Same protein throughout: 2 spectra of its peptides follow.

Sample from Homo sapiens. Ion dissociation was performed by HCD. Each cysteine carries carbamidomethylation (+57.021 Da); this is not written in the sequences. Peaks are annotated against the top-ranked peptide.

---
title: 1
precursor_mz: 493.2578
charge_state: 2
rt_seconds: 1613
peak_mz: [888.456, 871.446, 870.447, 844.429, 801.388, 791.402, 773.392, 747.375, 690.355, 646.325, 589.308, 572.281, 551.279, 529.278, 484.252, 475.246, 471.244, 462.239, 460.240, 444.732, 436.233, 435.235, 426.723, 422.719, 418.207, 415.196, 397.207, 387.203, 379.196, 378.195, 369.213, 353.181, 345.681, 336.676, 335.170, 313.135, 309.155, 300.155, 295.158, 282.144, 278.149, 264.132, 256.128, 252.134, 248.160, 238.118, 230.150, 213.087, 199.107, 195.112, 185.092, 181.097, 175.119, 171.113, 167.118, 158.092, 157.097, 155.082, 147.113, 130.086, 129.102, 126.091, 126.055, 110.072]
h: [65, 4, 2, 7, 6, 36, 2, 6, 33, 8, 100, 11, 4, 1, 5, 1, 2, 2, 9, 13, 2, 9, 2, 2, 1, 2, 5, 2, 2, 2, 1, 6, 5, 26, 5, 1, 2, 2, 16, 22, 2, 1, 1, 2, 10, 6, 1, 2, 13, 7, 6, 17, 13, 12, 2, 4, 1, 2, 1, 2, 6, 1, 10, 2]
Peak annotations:
155.08: int. PG
158.09: y1-NH3
167.12: a2
171.11: int. PT-CO
175.12: y1
181.10: int. PT-H2O
195.11: b2
199.11: int. PT
238.12: y4-NH3++
252.13: int. PGP
256.13: int. TPG
278.15: b3-H2O
282.14: int. PTT-H2O
295.16: y5++
300.16: int. PTT
336.68: y6-H2O++
345.68: y6++
353.18: int. TPGP
369.21: a4
379.20: b4-H2O
387.20: y7-H2O++
397.21: b4
415.20: int. PGPY
418.21: y3-NH3
435.24: y3
444.73: y8++
484.25: prec-H2O++
551.28: b6
572.28: y5-NH3
589.31: y5
690.36: y6
773.39: y7-H2O
791.40: y7
870.45: y8-H2O
888.46: y8
Sequence: PPTTPGPYR
Conf.: secure, 99%

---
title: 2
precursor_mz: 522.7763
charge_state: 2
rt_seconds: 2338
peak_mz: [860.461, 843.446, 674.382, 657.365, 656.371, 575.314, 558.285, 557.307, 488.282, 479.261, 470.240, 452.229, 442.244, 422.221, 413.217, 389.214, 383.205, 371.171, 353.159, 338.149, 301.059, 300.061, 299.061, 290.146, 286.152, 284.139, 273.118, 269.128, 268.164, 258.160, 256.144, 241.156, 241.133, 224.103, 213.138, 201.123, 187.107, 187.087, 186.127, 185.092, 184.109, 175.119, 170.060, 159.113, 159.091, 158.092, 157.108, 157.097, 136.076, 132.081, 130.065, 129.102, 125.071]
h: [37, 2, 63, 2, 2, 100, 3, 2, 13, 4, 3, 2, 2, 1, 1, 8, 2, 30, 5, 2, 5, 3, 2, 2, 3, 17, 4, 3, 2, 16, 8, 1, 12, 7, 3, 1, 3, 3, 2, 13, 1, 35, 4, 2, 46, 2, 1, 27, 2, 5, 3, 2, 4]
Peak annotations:
157.10: a2
157.11: y1-H2O
158.09: y1-NH3
159.09: immonium W
159.11: int. VS-CO
175.12: y1
185.09: b2
187.11: int. VS
256.14: int. PW-CO
273.12: y2-NH3
284.14: int. PW
290.15: y2
353.16: b3-H2O
371.17: b3
383.21: int. PWV
389.21: y3
422.22: y7-NH3++
442.24: a4
452.23: b4-H2O
470.24: b4
479.26: y8++
488.28: y4
557.31: y5-H2O
558.29: y5-NH3
575.31: y5
656.37: y6-H2O
674.38: y6
860.46: y7
Sequence: SPWVSVVDR
Conf.: secure, 99%

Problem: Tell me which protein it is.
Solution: DNA-3-methyladenine glycosylase (MPG, P29372).

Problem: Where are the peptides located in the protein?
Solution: PPTTPGPYR (64-72), SPWVSVVDR (282-290).

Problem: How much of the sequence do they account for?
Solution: 18 of 298 residues (6%).